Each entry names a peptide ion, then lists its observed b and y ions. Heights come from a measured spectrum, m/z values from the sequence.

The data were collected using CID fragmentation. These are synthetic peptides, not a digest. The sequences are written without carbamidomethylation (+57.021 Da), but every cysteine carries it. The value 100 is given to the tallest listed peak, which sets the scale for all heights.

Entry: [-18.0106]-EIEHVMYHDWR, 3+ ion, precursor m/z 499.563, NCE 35
	175.119 [3] = y1
	225.123 [3] = b2
	307.146 [22] = y4(2+)
	354.166 [1] = b3
	361.198 [100] = y2
	388.677 [12] = y5(2+)
	442.702 [1] = b7(2+)
	454.198 [26] = y6(2+)
	476.225 [31] = y3
	491.225 [31] = b4
	503.732 [2] = y7(2+)
	511.232 [7] = b8(2+)
	568.745 [92] = b9(2+)
	572.261 [20] = y8(2+)
	590.293 [20] = b5
	613.284 [17] = y4
	636.783 [5] = y9(2+)
	661.785 [1] = b10(2+)
	693.325 [1] = y10(2+)
	721.334 [20] = b6
	776.347 [9] = y5
	884.397 [15] = b7
	907.388 [4] = y6

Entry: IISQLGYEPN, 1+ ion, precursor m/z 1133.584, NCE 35
	442.266 [2] = b4
	555.350 [4] = b5
	612.372 [3] = b6
	692.325 [7] = y6
	775.435 [18] = b7
	820.384 [3] = y7
	904.477 [100] = b8
	907.416 [7] = y8
	1001.530 [4] = b9

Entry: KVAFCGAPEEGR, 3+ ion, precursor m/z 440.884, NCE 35
	232.140 [1] = y2
	294.143 [100] = y5(2+)
	299.208 [1] = b3
	303.657 [1] = b5(2+)
	329.661 [2] = y6(2+)
	332.168 [6] = b6(2+)
	358.172 [1] = y7(2+)
	361.183 [2] = y3
	367.686 [79] = b7(2+)
	416.213 [2] = b8(2+)
	480.734 [1] = b9(2+)
	490.226 [3] = y4
	511.722 [1] = y9(2+)
	545.255 [1] = b10(2+)
	587.278 [74] = y5
	606.307 [7] = b5
	663.328 [10] = b6
	715.337 [2] = y7
	734.365 [30] = b7

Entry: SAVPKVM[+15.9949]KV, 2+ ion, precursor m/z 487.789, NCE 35
	159.076 [10] = b2
	246.181 [3] = y2
	258.145 [17] = b3
	310.694 [1] = y5(2+)
	359.220 [41] = y6(2+)
	393.217 [2] = y3
	408.754 [34] = y7(2+)
	429.249 [3] = b8(2+)
	444.273 [2] = y8(2+)
	492.285 [1] = y4
	582.361 [1] = b6
	620.380 [2] = y5
	717.433 [100] = y6
	729.396 [4] = b7
	816.501 [4] = y7
	857.491 [1] = b8

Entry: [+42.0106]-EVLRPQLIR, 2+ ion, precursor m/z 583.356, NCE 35
	175.119 [8] = y1
	270.661 [1] = b4(2+)
	271.129 [11] = b2
	288.203 [2] = y2
	313.703 [2] = y5(2+)
	383.216 [3] = b6(2+)
	384.213 [3] = b3
	391.753 [2] = y6(2+)
	401.287 [2] = y3
	439.758 [2] = b7(2+)
	448.295 [3] = y7(2+)
	497.830 [100] = y8(2+)
	529.346 [2] = y4
	540.314 [15] = b4
	626.398 [62] = y5
	765.425 [26] = b6
	782.500 [1] = y6
	878.509 [28] = b7
	991.594 [25] = b8

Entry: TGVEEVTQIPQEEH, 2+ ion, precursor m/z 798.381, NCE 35
	387.187 [2] = b4
	414.162 [2] = y3
	516.230 [3] = b5
	540.770 [2] = y9(2+)
	542.221 [2] = y4
	615.298 [8] = b6
	639.273 [100] = y5
	669.812 [2] = y11(2+)
	716.346 [5] = b7
	719.346 [3] = y12(2+)
	752.357 [28] = y6
	844.405 [15] = b8
	880.416 [6] = y7
	957.489 [67] = b9
	981.464 [30] = y8
	1080.532 [5] = y9
	1182.600 [1] = b11
	1209.575 [2] = y10
	1338.617 [1] = y11

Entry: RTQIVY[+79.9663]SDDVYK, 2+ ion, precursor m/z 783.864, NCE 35
	258.156 [6] = b2
	310.176 [33] = y2
	363.669 [1] = y6(2+)
	386.215 [12] = b3
	409.245 [33] = y3
	421.202 [4] = b6(2+)
	464.718 [3] = b7(2+)
	485.184 [1] = y7(2+)
	499.299 [14] = b4
	522.232 [5] = b8(2+)
	524.271 [55] = y4
	534.718 [3] = y8(2+)
	579.745 [14] = b9(2+)
	591.260 [4] = y9(2+)
	598.367 [34] = b5
	629.279 [3] = b10(2+)
	639.298 [11] = y5
	655.289 [6] = y10(2+)
	705.813 [4] = y11(2+)
	710.811 [5] = b11(2+)
	726.330 [24] = y6
	841.397 [17] = b6
	928.429 [6] = b7
	969.360 [20] = y7
	1043.456 [66] = b8
	1068.429 [11] = y8
	1158.483 [100] = b9
	1181.513 [23] = y9
	1257.551 [94] = b10
	1309.571 [1] = y10
	1410.619 [4] = y11
	1420.614 [49] = b11

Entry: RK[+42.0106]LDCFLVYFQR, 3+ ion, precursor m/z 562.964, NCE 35
	175.119 [2] = y1
	303.178 [4] = y2
	307.158 [5] = y4(2+)
	356.692 [8] = y5(2+)
	358.181 [1] = b5(2+)
	413.235 [5] = y6(2+)
	431.716 [9] = b6(2+)
	450.246 [23] = y3
	486.769 [2] = y7(2+)
	488.258 [59] = b7(2+)
	537.792 [100] = b8(2+)
	613.309 [63] = y4
	619.324 [25] = b9(2+)
	692.858 [10] = b10(2+)
	712.378 [36] = y5
	715.356 [3] = b5
	756.887 [11] = b11(2+)
	825.462 [7] = y6
	862.424 [9] = b6
	975.508 [10] = b7
	1074.576 [5] = b8